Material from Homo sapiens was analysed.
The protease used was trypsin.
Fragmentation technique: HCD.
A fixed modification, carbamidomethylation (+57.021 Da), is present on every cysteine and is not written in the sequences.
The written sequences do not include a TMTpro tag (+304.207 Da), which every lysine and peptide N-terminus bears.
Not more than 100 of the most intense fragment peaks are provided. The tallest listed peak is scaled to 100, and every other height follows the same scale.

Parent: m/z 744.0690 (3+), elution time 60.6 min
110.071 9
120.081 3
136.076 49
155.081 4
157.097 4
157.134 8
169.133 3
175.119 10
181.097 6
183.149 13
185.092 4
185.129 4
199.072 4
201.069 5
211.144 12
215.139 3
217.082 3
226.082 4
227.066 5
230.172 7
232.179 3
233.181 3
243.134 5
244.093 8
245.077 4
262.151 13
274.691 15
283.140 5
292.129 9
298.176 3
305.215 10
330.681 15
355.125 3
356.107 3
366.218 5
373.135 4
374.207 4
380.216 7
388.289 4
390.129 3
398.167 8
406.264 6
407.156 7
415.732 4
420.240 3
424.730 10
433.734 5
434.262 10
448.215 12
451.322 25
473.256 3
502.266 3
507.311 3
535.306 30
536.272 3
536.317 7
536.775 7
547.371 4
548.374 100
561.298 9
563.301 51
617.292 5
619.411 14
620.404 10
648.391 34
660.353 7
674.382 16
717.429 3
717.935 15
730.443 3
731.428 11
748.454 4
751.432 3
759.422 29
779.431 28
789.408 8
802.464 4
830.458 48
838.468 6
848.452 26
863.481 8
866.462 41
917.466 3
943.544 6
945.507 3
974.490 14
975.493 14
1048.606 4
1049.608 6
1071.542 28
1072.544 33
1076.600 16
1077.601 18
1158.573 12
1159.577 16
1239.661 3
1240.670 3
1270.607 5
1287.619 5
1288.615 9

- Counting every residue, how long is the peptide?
  The peptide has 14 residues.

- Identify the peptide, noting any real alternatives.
  TEIMSPLYQDEAPK (firm, 99%)

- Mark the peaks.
  imm Y (136.08), y2 2+ (274.69), internal-SPL (298.18), cleaved tag (305.22), internal-QDE-H2O (355.13), y4-NH3 2+ (366.22), internal-QDE (373.14), internal-PLY (374.21), b1 (406.26), internal-YQD (407.16), y1 (451.32), internal-PLYQ (502.27), a2 (507.31), b2 (535.31), y2 (548.37), internal-PLYQD (617.29), y3 (619.41), b3 (648.39), y4-H2O (730.44), y4-NH3 (731.43), y4 (748.45), a4 (751.43), b4 (779.43), a5 (838.47), y12 2+ (848.45), y5 (863.48), b5 (866.46), b6-H2O (945.51), a7 (1048.61), b7 (1076.60), b7 isotope (1077.60), b8 (1239.66), b8 isotope (1240.67)